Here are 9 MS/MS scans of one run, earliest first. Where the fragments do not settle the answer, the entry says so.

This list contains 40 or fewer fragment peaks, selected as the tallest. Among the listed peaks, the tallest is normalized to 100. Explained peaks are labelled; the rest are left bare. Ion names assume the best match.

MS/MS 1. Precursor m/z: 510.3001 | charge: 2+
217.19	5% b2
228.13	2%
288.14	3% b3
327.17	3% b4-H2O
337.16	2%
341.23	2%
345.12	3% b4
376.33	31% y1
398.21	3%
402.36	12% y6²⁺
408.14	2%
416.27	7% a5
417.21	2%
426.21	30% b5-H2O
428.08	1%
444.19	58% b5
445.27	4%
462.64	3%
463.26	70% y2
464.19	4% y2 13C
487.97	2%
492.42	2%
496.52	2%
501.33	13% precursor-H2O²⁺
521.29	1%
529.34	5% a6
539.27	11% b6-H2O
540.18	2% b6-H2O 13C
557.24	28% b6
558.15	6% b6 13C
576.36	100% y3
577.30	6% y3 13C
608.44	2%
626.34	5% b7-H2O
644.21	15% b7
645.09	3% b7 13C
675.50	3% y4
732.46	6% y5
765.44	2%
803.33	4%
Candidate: SEAGVISK(+229.16)
Est. probability: 0.99
Explained intensity: 93% | Protein's organism: Mus musculus

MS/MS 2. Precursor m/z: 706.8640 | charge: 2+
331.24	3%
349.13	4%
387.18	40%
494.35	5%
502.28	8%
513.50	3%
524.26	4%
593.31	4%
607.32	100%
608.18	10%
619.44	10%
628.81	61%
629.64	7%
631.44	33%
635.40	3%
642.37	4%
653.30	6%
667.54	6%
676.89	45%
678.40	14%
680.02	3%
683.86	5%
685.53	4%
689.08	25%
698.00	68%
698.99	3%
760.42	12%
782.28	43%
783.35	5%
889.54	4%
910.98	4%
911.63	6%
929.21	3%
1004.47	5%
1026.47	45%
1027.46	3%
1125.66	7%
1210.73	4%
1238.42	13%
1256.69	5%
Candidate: no confident match

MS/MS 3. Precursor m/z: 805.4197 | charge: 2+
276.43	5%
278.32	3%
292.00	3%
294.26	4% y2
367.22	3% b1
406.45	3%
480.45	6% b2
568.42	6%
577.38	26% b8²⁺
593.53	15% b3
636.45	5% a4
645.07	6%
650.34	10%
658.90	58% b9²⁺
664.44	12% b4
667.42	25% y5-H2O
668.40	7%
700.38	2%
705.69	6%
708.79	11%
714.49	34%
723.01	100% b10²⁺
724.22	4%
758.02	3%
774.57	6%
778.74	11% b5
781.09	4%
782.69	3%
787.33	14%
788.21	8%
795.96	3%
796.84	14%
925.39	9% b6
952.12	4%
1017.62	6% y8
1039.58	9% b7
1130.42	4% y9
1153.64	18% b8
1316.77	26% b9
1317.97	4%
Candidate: (+229.16)-HILANFNNYQF
Est. probability: 0.99
Explained intensity: 68% | Protein's organism: Mus musculus

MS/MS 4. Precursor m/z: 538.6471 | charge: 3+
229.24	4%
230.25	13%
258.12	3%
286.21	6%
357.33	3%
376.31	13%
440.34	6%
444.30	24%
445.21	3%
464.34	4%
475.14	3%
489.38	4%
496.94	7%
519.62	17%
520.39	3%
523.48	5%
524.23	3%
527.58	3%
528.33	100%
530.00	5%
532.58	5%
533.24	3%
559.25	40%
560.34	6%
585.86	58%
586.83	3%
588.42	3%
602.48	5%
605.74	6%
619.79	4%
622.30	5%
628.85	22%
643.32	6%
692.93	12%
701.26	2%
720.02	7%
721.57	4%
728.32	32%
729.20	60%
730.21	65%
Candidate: no reliable match

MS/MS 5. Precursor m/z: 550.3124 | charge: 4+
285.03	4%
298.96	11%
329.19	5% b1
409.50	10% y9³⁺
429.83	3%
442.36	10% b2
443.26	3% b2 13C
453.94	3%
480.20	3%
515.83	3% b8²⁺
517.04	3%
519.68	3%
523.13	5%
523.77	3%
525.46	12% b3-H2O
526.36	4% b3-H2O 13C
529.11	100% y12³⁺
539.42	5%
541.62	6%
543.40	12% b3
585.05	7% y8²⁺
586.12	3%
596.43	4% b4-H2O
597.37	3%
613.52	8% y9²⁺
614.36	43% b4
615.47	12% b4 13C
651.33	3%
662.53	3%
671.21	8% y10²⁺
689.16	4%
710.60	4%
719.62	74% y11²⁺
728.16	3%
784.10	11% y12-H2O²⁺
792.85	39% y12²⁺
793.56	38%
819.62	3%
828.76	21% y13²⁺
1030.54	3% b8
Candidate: (+229.16)-VITAFN(-17.03)DGLNHLDSLK(+229.16)
Est. probability: 0.70
Not ruled out: something else [0.30]

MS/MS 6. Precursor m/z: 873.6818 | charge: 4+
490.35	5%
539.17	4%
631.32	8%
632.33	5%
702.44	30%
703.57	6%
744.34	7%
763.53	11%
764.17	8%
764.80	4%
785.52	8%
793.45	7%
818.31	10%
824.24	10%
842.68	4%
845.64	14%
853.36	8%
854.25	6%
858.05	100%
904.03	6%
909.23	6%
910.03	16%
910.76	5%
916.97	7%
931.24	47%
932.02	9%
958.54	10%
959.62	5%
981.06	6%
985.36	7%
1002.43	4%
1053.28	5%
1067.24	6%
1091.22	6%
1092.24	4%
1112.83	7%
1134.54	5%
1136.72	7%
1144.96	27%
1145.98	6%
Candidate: none found

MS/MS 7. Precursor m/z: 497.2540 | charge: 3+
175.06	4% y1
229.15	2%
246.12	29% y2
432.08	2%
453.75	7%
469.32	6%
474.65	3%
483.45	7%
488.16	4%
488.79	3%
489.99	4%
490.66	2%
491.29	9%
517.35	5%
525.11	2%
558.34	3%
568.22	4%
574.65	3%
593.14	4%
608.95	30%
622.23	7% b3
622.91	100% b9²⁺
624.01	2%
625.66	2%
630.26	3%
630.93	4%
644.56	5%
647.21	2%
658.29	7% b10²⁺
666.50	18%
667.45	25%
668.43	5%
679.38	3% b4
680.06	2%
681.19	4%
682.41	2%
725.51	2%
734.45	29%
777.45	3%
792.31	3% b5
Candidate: (+229.16)-FNMGLLMGEAR + a sodium ion in place of a proton (+21.982 Da) (site open)
Est. probability: 0.90

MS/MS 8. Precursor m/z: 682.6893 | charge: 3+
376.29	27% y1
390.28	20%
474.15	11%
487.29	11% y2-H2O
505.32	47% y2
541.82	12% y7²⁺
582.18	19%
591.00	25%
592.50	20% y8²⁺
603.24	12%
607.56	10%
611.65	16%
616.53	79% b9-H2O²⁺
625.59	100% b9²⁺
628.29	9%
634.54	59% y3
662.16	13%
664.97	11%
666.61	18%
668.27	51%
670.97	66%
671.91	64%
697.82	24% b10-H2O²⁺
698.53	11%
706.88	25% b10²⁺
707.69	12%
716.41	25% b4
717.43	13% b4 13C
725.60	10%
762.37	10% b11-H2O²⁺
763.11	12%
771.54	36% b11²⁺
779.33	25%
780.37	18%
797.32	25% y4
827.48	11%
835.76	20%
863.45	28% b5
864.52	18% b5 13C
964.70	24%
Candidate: (+229.16)-MLLEFTDT(-18.01)SYEEK(+229.16)
Est. probability: 0.35
Not ruled out: (+229.16)-MLLEFTDTS(-18.01)YEEK(+229.16) [0.30]; (+229.16)-MLLEFTD(-18.01)TSYEEK(+229.16) [0.15]; (+229.16)-MLLEFTDTSYE(-18.01)EK(+229.16) [0.05]; something else [0.15]
The fragments leave the site open.
Protein's organism: Mus musculus

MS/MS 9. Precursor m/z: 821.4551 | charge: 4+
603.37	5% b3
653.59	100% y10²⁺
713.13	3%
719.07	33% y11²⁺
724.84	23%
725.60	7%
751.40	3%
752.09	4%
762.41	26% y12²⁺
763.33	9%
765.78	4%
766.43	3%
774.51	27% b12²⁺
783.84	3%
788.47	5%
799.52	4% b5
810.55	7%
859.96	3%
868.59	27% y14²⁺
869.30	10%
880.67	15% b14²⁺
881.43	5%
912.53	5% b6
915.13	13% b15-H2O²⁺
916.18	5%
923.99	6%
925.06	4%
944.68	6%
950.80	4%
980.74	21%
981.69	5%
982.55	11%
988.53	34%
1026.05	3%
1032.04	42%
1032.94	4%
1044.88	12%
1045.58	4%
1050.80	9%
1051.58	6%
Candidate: (+229.16)-PLYPVIYDSNGVVLSMPPIINGNHSK(+229.16)
Est. probability: 0.90
Explained intensity: 49% | Protein's organism: Mus musculus

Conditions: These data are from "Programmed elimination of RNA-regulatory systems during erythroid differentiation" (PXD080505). Organisms in this study: Homo sapiens and Mus musculus. Conditions of this sample: material: sorted blood reticulocytes; method: TMT multiplexed, SPS-MS3 with FAIMS; fraction: BPRP fraction 07. Digestion was done with trypsin. The spectra were recorded with CID fragmentation. Fragment m/z values are accurate only to about 0.5.